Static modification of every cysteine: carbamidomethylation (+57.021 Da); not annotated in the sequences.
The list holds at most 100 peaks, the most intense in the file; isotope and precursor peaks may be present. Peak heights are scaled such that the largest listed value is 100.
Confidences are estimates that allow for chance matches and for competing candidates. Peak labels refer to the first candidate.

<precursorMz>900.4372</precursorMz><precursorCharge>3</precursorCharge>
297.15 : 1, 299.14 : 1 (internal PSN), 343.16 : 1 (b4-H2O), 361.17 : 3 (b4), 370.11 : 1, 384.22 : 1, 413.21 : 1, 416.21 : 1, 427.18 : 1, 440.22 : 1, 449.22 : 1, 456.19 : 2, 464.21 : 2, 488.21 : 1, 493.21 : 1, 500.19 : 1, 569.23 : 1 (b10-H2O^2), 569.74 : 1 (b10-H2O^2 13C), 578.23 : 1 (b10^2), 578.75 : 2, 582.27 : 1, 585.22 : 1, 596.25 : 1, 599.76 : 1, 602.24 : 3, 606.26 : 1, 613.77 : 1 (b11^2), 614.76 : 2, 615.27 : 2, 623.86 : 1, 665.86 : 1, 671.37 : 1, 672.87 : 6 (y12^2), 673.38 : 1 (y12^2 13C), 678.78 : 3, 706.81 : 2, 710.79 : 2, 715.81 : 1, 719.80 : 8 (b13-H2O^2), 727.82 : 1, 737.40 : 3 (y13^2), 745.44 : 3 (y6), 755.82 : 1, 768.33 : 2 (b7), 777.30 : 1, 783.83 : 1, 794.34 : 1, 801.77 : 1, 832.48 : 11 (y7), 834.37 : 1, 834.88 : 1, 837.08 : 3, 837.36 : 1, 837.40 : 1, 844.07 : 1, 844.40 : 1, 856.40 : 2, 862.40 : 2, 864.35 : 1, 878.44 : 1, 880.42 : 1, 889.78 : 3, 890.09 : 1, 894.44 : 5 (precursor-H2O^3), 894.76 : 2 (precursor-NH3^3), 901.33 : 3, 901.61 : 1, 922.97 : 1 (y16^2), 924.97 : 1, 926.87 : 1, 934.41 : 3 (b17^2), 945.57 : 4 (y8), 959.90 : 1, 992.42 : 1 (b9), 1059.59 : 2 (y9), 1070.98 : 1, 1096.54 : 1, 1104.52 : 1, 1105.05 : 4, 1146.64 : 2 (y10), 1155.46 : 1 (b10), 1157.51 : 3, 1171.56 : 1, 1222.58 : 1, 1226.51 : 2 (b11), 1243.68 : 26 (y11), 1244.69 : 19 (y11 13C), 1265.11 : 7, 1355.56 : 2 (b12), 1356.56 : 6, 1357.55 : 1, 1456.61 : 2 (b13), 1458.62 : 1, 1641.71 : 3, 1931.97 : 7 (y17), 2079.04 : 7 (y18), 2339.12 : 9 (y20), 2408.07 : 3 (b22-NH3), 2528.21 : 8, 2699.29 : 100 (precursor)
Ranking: {"ATSTMEFSHYAETPSNISEEVIKK": "confident, 99%"}
Precursor error: +3.8 ppm
Bonds covered: 14 of 23
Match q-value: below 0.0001
Protein match: Elongation factor G (fusA, A0A1M5L9A9)
Protein's organism: Flavobacterium johnsoniae
Residues whose order the peaks leave open: A1-T4, M5-E6, E19-K24

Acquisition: This one is from Flavobacterium johnsoniae. Recorded for this sample: medium: CYE medium. Peptides were produced with trypsin as the protease. Which instrument? timsTOF Pro.